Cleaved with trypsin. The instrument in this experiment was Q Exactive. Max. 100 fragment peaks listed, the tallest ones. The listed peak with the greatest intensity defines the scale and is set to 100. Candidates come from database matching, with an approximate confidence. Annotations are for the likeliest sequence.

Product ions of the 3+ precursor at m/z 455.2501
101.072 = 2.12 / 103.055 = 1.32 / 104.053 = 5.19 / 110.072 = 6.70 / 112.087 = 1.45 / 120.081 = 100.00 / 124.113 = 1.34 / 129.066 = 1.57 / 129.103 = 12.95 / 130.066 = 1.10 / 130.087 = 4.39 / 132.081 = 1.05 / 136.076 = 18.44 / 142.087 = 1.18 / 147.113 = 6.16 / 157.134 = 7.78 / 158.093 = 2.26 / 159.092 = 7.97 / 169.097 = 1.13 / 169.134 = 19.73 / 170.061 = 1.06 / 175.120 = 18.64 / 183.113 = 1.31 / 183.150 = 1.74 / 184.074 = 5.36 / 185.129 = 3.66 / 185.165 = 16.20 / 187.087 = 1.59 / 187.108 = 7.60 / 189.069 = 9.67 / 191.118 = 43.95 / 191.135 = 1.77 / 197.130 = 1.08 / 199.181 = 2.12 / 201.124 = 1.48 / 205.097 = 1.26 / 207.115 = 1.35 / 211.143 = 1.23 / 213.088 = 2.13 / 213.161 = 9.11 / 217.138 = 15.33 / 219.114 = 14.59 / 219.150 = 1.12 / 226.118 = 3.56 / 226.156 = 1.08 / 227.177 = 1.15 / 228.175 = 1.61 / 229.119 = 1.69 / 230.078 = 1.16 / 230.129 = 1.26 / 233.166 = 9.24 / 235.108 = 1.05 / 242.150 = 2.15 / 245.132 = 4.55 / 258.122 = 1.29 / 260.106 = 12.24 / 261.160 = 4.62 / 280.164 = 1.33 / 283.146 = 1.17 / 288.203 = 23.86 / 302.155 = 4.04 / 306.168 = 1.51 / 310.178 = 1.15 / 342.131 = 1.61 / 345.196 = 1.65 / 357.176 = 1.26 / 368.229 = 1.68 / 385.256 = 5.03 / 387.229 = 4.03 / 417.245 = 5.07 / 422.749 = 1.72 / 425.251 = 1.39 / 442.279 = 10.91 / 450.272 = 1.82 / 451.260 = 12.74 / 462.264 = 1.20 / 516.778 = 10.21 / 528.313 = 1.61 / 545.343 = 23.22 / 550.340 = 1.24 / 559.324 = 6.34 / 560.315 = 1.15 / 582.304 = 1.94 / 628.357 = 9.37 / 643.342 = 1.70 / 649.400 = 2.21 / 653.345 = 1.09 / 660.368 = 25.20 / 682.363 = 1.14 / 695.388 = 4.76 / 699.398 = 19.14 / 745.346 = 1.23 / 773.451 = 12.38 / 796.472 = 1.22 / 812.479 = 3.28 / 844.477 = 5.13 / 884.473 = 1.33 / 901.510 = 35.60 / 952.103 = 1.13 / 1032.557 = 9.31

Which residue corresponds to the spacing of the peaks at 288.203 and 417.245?
The gap equals 129.042 and corresponds to glutamate (E), which has a residue mass of 129.043.

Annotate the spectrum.
175.12 is y1 +R; 288.20 is y2 +I; 417.25 is y3 +E; 545.34 is y4 +K; 660.37 is y5 +D; 773.45 is y6 +I; 387.23 is y6^2+; 844.48 is y7 +A; 422.75 is y7^2+; 901.51 is y8 +G; 451.26 is y8^2+; 1032.56 is y9 +M; 516.78 is y9^2+; 219.11 is b2 +AF; 158.09 is y1-NH3; 528.31 is y4-NH3; 643.34 is y5-NH3; 884.47 is y8-NH3; 191.12 is a2; 101.07 is internal GA-CO; 129.07 is internal GA; 157.13 is internal AI-CO; 185.13 is internal AI; 189.07 is internal MG; 201.12 is internal ID-CO; 217.14 is internal IM-CO; 229.12 is internal ID; 233.17 is internal FI-CO; 242.15 is internal GAI; 245.13 is internal IM; 260.11 is internal MGA; 261.16 is internal FI; 302.16 is internal IMG; 357.18 is internal GAID; 104.05 is imm M; 112.09 is imm R-NH3; 120.08 is imm F

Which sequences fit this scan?
AFIMGAIDKEIR - very strong

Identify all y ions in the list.
y1, y2, y3, y4, y5, y6, y7, y8 and y9.

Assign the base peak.
The identity of the m/z 120.081 peak is imm F: the immonium ion of phenylalanine.

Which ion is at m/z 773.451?
Ion y6 is the peak at m/z 773.451: the last 6 residues (IDKEIR), charge 1+.

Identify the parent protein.
Cap binding protein (NCU04187, Q1K7E2), residues 492 to 503.